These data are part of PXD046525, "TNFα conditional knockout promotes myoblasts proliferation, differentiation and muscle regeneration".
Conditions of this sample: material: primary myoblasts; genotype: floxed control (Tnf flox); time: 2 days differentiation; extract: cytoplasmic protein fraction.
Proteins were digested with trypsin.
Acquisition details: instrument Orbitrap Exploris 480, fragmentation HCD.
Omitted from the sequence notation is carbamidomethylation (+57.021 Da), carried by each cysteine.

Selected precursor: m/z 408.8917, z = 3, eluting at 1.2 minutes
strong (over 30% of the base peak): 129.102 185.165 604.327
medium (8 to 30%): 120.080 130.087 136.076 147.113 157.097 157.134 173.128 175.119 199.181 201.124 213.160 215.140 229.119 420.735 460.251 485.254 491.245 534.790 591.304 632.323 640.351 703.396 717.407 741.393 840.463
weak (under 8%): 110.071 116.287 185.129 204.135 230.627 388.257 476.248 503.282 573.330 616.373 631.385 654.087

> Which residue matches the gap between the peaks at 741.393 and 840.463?
The two peaks differ by 99.070; this matches valine (V), residue mass 99.068.

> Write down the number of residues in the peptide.
The peptide is 11 residues long.

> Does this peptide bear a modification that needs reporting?
None.

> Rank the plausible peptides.
GVVEVTHDLQK
Confidence: 99%

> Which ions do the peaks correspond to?
immonium H at 110.071, a2 at 129.102, y1-NH3 at 130.087, y1 at 147.113, b2 at 157.097, int(VT-CO) at 173.128, int(VT) at 201.124, int(VE) at 229.119, y3 at 388.257, y7^2 at 420.735, y8-H2O^2 at 476.248, y8^2 at 485.254, y4 at 503.282, y9^2 at 534.790, y5 at 640.351, y6 at 741.393, y7 at 840.463

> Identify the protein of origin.
Serpin H1 (Serpinh1, P19324), residues 308 to 318.

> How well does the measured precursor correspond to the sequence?
The deviation from the calculated m/z of 408.8909 is +1.9 ppm.

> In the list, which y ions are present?
y1, y3, y4, y5, y6, y7, y8 and y9.

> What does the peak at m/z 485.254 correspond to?
m/z 485.254 = y8^2; the last 8 residues (EVTHDLQK), charge 2+.